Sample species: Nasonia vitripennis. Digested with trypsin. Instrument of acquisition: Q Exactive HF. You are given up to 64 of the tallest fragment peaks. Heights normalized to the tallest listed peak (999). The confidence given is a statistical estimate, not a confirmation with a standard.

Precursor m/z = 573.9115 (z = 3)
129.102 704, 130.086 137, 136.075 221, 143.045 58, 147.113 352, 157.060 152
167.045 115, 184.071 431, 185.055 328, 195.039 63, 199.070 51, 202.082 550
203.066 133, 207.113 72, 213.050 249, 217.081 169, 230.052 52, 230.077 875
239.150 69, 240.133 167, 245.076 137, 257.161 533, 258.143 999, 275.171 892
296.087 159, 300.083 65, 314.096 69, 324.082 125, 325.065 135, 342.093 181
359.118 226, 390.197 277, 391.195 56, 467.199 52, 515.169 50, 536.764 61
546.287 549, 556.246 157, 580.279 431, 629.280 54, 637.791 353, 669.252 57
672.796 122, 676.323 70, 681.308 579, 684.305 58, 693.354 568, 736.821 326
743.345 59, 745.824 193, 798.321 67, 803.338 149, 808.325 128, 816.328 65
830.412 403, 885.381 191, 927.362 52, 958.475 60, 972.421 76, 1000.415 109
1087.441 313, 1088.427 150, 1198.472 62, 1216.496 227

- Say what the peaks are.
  {"147.113": "y1 +K", "275.171": "y2 +Q", "390.197": "y3 +D", "546.287": "y5 +GV", "693.354": "y6 +F", "830.412": "y7 +H", "958.475": "y8 +Q", "536.764": "y9^2 +N", "580.279": "y10^2 +S", "637.791": "y11^2 +D", "681.308": "y12^2 +S", "745.824": "y13^2 +E", "803.338": "y14^2 +D", "230.077": "b2 +ND", "359.118": "b3 +E", "129.102": "y1-18", "130.086": "y1-17", "257.161": "y2-18", "258.143": "y2-17", "676.323": "y6-17", "629.280": "y11-17^2", "672.796": "y12-17^2", "736.821": "y13-18^2", "213.050": "b2-17", "342.093": "b3-17", "202.082": "a2", "185.055": "int SD-18", "199.070": "int ES-18", "203.066": "int SD", "217.081": "int ES", "245.076": "int DE", "467.199": "int SNQH"}

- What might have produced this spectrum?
  NDESDSNQHFGVDQK (99%)